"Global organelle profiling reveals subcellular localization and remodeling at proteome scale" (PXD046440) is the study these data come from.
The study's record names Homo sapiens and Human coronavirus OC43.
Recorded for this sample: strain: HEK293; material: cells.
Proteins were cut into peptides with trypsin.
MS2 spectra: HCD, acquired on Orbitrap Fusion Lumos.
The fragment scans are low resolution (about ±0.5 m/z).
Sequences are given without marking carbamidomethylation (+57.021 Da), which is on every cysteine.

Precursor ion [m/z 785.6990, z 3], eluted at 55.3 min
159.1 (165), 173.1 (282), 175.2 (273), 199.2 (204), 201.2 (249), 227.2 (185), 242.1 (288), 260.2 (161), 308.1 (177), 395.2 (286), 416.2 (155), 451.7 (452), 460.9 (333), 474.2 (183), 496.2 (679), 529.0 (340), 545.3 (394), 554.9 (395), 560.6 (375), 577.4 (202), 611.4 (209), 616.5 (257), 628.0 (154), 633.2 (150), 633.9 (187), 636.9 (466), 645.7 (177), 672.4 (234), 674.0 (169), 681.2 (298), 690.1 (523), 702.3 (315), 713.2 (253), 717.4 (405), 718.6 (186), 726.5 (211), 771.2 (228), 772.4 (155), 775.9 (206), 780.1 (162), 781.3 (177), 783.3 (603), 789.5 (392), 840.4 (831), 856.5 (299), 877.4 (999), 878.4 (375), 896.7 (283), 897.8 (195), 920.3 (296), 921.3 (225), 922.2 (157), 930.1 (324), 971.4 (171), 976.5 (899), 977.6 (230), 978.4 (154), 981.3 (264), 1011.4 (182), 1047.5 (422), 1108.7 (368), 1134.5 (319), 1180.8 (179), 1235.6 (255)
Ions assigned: 175.2 [y1]; 474.2 [y4]; 545.3 [y5]; 717.4 [y7]; 877.4 [y8]; 976.5 [y9]; 1047.5 [y10]; 1134.5 [y11]; 1235.6 [y12]; 981.3 [y19^2]; 308.1 [b2]; 702.3 [b6]; 920.3 [b8]; 611.4 [b11^2]; 690.1 [b13^2]; 674.0 [y13-H2O^2]; 645.7 [b12-H2O^2]; 395.2 [b3 or b7^2]; 780.1 [prec-H2O^3]; 878.4 [y8 iso1]; 977.6 [y9 iso1]
Proposed peptide: CM[Oxidation]SPPISMAETSAVCTAASVIR 99%
Modifications: oxidation on M2
Molecular formula: C95H163N27O34S4
Calculated monoisotopic mass: 2354.0739 Da
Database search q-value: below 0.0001
Protein match: 2-hydroxyacyl-CoA lyase 1 (HACL1, Q9UJ83)
Protein's organism: Homo sapiens
Precursor neutral mass: 2354.075 Da
Order not fixed by the main ion series: C1-M2, P4-I6, S7-M8, A9-E10, T16-A17, S19-I21